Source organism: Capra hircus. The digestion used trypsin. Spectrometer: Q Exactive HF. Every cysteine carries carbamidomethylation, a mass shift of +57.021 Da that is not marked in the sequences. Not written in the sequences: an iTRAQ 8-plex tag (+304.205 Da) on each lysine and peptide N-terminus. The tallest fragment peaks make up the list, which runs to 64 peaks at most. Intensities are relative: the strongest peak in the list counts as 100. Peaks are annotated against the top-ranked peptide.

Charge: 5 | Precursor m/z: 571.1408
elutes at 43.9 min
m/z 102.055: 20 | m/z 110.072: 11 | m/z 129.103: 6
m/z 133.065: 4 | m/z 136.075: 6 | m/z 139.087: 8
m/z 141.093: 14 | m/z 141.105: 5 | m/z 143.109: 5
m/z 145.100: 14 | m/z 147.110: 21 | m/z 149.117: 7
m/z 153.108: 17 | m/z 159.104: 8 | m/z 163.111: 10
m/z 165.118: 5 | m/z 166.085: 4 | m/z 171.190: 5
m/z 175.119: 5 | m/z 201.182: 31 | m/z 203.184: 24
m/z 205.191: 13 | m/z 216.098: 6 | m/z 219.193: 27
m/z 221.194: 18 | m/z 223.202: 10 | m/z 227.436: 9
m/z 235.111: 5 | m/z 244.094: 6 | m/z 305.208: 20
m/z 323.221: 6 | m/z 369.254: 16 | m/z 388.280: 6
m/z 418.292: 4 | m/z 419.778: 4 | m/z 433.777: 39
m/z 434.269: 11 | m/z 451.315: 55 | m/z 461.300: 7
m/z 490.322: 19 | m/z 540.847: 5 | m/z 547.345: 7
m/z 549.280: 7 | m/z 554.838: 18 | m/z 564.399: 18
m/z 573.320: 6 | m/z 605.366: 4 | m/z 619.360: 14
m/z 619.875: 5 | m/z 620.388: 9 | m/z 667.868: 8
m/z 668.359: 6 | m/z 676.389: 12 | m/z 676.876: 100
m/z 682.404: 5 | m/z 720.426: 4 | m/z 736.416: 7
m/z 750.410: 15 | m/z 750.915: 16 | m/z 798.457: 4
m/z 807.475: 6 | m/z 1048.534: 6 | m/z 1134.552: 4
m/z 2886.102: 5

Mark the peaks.
102.055 (immonium E) | 305.208 (intact tag) | 369.254 (b1 2+) | 433.777 (b2 2+) | 451.315 (y1) | 490.322 (b3 2+) | 547.345 (internal-KN) | 554.838 (b4 2+) | 564.399 (y2) | 619.360 (b5 2+) | 620.388 (y5 2+) | 667.868 (b6-H2O 2+) | 668.359 (b6-NH3 2+) | 676.389 (internal-KNE) | 676.876 (b6 2+) | 682.404 (b9 3+) | 720.426 (b10 3+) | 750.410 (b7 2+) | 750.915 (b7 2+ M+1) | 807.475 (y4)

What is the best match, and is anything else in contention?
* KELEEDFIKNELK, probability 99%

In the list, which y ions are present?
y1, y2, y4 and y5.